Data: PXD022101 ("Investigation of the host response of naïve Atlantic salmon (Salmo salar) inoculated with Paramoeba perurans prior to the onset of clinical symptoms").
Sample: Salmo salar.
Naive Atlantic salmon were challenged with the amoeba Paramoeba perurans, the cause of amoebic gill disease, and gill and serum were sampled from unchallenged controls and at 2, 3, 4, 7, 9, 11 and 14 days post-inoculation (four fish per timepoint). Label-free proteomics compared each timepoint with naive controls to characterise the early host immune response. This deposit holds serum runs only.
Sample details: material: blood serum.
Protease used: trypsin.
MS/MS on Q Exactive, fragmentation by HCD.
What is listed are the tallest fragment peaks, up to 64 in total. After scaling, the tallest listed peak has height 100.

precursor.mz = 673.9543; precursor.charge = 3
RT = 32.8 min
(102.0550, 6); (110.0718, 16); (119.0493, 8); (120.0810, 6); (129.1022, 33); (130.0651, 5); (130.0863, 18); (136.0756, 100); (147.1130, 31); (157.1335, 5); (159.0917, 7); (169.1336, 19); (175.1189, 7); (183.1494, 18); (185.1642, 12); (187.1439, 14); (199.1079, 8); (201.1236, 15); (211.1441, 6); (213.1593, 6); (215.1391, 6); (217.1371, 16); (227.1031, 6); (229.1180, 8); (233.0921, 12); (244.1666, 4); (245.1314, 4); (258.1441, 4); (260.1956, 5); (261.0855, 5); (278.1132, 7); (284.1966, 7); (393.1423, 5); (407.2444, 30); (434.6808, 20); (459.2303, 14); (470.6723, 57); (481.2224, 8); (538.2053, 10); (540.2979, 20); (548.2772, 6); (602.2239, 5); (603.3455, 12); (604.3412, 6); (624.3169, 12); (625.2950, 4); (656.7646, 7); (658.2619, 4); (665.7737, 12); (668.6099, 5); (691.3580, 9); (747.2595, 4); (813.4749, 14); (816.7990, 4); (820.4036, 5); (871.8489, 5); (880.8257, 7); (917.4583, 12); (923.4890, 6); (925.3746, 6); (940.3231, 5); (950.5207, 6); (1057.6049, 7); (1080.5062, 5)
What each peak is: 147.1130 y1 | 260.1956 y2 | 604.3412 y5 | 691.3580 y6 | 820.4036 y7 | 917.4583 y8 | 459.2303 y8^2 | 1080.5062 y9 | 665.7737 y11^2 | 278.1132 b2 | 393.1423 b3 | 940.3231 b8 | 129.1022 y1-H2O | 130.0863 y1-NH3 | 656.7646 y11-H2O^2 | 261.0855 b2-NH3 | 658.2619 int. PESSEQ | 102.0550 immonium E | 136.0756 immonium Y
Matches: {"YNDSPIPDYPESSEQLK + a calcium ion in place of two protons (+37.947 Da) (site open)": "strong"}
Source protein: Plasma protease C1 inhibitor isoform X1 (LOC106609962, A0ABM3F5N5)